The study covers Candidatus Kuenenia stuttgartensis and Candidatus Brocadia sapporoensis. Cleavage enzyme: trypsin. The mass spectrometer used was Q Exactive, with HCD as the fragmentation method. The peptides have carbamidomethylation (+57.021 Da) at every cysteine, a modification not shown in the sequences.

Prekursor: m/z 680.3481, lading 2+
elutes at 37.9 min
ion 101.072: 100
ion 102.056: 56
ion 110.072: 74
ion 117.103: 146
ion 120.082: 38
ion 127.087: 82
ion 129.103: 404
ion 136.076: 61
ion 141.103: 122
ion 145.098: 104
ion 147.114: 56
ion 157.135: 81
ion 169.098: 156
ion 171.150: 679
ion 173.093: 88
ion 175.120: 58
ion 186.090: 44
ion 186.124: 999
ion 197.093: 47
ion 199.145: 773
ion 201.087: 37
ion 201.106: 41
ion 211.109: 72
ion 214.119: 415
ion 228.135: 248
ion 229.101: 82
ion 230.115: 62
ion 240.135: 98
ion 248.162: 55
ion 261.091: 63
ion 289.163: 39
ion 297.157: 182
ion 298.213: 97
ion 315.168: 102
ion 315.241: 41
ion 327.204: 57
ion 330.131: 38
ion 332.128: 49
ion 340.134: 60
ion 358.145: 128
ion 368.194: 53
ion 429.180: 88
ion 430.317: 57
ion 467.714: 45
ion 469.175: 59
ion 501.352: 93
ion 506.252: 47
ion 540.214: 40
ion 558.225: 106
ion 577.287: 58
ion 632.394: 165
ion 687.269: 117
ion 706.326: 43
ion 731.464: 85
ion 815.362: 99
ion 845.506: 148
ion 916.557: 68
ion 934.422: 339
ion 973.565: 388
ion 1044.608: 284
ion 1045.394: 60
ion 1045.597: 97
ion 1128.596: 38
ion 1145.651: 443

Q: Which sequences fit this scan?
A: VVVQPMEAEEKT (prob. 99%)

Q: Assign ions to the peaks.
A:
b2 199.15
a2 171.15
y8 934.42
internal PME 358.15
internal PMEAEE 687.27
internal PMEAE 558.23
imm(Q) 101.07
b3 298.21
internal PMEA 429.18
internal PME-18 340.13
y5 577.29
internal VVQ 327.20
y1-18 102.06
y2 248.16
internal MEA 332.13
y4 506.25
y8(2+) 467.71
y6 706.33
internal EAE 330.13

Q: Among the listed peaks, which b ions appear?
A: b2 and b3.